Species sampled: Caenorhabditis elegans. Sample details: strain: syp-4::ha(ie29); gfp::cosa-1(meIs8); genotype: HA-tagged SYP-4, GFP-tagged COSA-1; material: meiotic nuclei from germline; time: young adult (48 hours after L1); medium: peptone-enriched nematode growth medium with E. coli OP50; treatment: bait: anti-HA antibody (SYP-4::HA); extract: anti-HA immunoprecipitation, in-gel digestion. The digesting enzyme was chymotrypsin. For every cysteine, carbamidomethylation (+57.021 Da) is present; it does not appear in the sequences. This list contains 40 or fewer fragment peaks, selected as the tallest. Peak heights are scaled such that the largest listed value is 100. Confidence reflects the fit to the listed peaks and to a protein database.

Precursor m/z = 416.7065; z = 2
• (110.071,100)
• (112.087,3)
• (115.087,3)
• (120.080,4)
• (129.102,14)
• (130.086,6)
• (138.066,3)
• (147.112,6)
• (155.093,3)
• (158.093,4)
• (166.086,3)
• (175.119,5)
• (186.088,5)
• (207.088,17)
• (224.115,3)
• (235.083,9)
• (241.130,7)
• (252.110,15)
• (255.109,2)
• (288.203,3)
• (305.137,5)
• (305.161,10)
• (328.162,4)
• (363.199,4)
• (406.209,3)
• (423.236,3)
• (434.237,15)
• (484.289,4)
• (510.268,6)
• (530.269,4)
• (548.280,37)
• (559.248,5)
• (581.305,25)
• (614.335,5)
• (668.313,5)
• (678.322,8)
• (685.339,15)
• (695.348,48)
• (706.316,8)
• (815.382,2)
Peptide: HNASTRF
Confidence in the match: 99%
Modifications: none
Elemental formula: C35H53N13O11
Calculated monoisotopic mass: 831.3987 Da
Precursor error: -0.4 ppm
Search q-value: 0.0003
Species: Caenorhabditis elegans
Precursor neutral mass: 831.398 Da
Order not shown by the fragments: T5-R6
Marked peaks:
• (110.071,100) imm(H)
• (112.087,3) imm(R-NH3)
• (115.087,3) ?
• (120.080,4) imm(F)
• (129.102,14) ?
• (130.086,6) ?
• (138.066,3) ?
• (147.112,6) ?
• (155.093,3) ?
• (158.093,4) int(NA-CO)
• (166.086,3) y1
• (175.119,5) ?
• (186.088,5) int(NA)
• (207.088,17) ?
• (224.115,3) a2
• (235.083,9) b2-NH3
• (241.130,7) ?
• (252.110,15) b2
• (255.109,2) ?
• (288.203,3) ?
• (305.137,5) b3-H2O
• (305.161,10) y2-NH3
• (328.162,4) ?
• (363.199,4) ?
• (406.209,3) y3-NH3
• (423.236,3) y3
• (434.237,15) ?
• (484.289,4) ?
• (510.268,6) y4
• (530.269,4) ?
• (548.280,37) ?
• (559.248,5) ?
• (581.305,25) y5
• (614.335,5) ?
• (668.313,5) ?
• (678.322,8) y6-NH3
• (685.339,15) ?
• (695.348,48) y6
• (706.316,8) ?
• (815.382,2) ?